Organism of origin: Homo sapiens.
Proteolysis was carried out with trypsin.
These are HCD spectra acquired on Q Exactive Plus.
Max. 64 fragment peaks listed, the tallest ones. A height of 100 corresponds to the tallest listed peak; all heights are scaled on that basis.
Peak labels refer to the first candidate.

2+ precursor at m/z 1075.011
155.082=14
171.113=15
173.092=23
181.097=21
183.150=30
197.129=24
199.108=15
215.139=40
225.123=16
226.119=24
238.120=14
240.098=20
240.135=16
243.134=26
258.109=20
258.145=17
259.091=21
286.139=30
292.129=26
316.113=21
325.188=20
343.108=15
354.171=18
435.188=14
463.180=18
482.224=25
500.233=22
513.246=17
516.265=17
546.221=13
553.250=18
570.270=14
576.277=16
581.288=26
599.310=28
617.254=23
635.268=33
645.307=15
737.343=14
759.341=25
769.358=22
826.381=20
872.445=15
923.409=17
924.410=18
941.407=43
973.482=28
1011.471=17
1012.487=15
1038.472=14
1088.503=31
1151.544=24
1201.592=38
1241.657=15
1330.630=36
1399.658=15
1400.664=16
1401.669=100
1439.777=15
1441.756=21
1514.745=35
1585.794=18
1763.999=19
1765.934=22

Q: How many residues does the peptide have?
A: It has 19 residues.

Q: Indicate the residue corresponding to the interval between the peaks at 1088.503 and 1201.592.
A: The two peaks differ by 113.089; this matches leucine or isoleucine (L/I), residue mass 113.084.

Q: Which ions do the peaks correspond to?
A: y4 516.265, y5 645.307, y6 759.341, y8 973.482, y9 1088.503, y10 1201.592, y11 1330.630, y12 1401.669, y13 1514.745, y14 1585.794, b2 173.092, b4 435.188, b6 635.268, b2-H2O 155.082, b5-H2O 546.221, b6-H2O 617.254, DEA internal 316.113, AFDE internal 463.180

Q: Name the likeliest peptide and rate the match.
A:
1. TAFDEAIAELDTLNEDSYK[Label:2H(4)] [firm]